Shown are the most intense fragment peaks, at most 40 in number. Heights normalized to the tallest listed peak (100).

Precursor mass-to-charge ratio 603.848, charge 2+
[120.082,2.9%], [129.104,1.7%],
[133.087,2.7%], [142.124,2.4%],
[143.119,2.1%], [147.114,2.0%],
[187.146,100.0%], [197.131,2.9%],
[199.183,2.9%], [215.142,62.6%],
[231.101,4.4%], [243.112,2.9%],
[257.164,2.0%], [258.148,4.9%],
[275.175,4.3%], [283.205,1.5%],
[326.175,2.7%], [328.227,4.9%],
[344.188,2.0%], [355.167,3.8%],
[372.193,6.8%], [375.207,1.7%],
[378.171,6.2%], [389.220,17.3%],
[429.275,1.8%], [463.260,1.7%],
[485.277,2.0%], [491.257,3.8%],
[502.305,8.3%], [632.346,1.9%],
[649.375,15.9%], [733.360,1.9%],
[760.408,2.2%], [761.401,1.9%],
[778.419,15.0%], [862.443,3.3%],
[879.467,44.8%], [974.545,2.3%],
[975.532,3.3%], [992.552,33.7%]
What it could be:
- TLITEFLNQK	almost certain, 99%
PTMs: none | Calculated mass: 1205.6656 Da | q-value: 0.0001 | Residues the ladder does not order: T1-L2
Peak labels:
y1	147.114
y2	275.175
y3	389.220
y4	502.305
y5	649.375
y6	778.419
y7	879.467
y8	992.552
b2	215.142
b3	328.227
b4	429.275
y1-H2O	129.104
y2-H2O	257.164
y2-NH3	258.148
y3-NH3	372.193
y4-NH3	485.277
y5-NH3	632.346
y6-H2O	760.408
y7-NH3	862.443
y8-H2O	974.545
y8-NH3	975.532
b2-H2O	197.131
a2	187.146
int. TE	231.101
int. NQ	243.112
int. ITE-H2O	326.175
int. ITE	344.188
int. FLN	375.207
int. TEF	378.171
int. ITEF	491.257
imm(F)	120.082

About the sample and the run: Digested with trypsin. The measurements used Orbitrap Fusion as the mass spectrometer and HCD for fragmentation.